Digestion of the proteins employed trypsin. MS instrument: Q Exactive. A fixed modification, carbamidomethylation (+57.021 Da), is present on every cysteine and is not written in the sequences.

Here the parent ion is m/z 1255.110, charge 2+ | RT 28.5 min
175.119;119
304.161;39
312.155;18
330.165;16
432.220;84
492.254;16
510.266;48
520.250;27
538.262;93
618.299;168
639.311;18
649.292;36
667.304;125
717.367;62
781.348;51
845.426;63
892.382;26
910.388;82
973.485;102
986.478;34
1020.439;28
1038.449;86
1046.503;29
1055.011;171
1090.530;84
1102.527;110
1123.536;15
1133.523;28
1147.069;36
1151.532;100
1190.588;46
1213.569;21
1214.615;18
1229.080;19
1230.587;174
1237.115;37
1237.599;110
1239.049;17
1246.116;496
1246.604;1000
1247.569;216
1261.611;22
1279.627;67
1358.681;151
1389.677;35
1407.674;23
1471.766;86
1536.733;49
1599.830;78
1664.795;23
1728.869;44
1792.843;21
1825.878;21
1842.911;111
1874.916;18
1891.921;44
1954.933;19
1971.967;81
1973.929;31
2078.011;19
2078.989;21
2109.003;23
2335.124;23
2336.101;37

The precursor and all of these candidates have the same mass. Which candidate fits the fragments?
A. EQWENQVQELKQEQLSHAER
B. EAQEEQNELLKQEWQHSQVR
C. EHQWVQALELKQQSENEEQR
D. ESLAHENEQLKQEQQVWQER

D

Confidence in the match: almost certain, 99%
Marked peaks: {"1246.604": "prec-NH3++", "1230.587": "y9+", "1055.011": "y16++", "618.299": "y4+", "1358.681": "y10+", "667.304": "b6+", "175.119": "y1+", "1842.911": "y14+", "1102.527": "y8+", "973.485": "y7+", "1151.532": "b10+", "538.262": "b5+", "1038.449": "b9+", "1471.766": "y11+", "432.220": "y3+", "1090.530": "y17++", "910.388": "b8+", "1971.967": "y15+", "1599.830": "y12+", "1279.627": "b11+", "845.426": "y6+", "717.367": "y5+", "781.348": "b7+", "1536.733": "b13+", "510.266": "a5+", "1190.588": "y19++", "1891.921": "b16+", "1728.869": "y13+", "304.161": "y2+", "649.292": "b6-H2O+", "1147.069": "y18++", "1389.677": "b12-H2O+", "986.478": "y15++", "1046.503": "y16-NH3++", "1133.523": "b10-H2O+", "1020.439": "b9-H2O+", "520.250": "b5-H2O+", "892.382": "b8-H2O+", "1664.795": "b14+", "1407.674": "b12+", "2109.003": "y16+", "1261.611": "b11-H2O+", "1825.878": "y14-NH3+", "1213.569": "y9-NH3+", "2078.989": "b17+ iso1", "1792.843": "b15+", "1954.933": "y15-NH3+", "2078.011": "b17+", "639.311": "a6+", "312.155": "b3-H2O+", "330.165": "b3+", "1123.536": "a10+"}